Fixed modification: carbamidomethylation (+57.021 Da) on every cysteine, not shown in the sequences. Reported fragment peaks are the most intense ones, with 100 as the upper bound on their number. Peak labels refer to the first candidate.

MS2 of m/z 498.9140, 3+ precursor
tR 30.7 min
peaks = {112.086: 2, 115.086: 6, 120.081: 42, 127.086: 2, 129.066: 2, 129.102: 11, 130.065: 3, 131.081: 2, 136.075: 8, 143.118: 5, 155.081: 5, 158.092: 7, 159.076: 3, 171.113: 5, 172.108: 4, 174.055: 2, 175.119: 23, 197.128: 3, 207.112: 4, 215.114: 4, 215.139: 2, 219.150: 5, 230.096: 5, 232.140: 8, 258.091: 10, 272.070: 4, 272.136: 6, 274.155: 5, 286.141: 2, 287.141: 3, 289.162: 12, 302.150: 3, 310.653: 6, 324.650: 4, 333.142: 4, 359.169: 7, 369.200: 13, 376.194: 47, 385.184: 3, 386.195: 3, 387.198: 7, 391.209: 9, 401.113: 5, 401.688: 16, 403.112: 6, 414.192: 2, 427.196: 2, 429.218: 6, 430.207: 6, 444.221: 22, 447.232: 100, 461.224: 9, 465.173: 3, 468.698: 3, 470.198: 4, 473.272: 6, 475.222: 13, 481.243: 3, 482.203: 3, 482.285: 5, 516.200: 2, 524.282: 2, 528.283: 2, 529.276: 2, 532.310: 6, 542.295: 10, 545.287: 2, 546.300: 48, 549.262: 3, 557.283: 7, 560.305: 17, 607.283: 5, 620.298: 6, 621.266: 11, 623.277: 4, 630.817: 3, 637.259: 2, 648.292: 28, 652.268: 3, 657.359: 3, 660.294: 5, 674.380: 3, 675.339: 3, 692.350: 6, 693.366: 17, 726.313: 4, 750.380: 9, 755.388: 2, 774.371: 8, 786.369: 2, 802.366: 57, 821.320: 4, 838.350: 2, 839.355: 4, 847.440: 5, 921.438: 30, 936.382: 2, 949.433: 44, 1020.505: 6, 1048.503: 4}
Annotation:
175.119 → y1
232.140 → y2
289.162 → y3
376.194 → y4
447.232 → y5
546.300 → y6
693.366 → y7
847.440 → y9
630.817 → y12^2
391.209 → b3
648.292 → b5
324.650 → b5^2
802.366 → b7
401.688 → b7^2
949.433 → b8
475.222 → b8^2
1048.503 → b9
158.092 → y1-17
215.114 → y2-17
272.136 → y3-17
359.169 → y4-17
429.218 → y5-18
430.207 → y5-17
528.283 → y6-18
529.276 → y6-17
207.112 → a2
620.298 → a5
774.371 → a7
921.438 → a8
1020.505 → a9
127.086 → internal PG-28
131.081 → internal AS-28
143.118 → internal VA-28
155.081 → internal PG
159.076 → internal AS
171.113 → internal VA
230.096 → internal PC-28
258.091 → internal PC
302.150 → internal PGF
414.192 → internal RPC
112.086 → Imm-R-17
120.081 → Imm-F
136.075 → Imm-Y
Sequence: AYRPCPGFVASGGR (0.99)
Mods: only the fixed ones
Calculated monoisotopic mass: 1493.7198 Da
Precursor error: +0.3 ppm
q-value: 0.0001
Source protein: Uncharacterized protein (KIW84_070706, A0A9D4ZUT4)
Location: 128-141
Organism: Pisum sativum
Neutral mass: 1493.720 Da

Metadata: The sample derives from Lathyrus oleraceus. Sample details: material: chloroplast membrane fraction; extract: sucrose gradient membrane fraction, in-gel tryptic digest. Peptides were produced with trypsin as the protease. Mass spectrometer: Orbitrap Eclipse.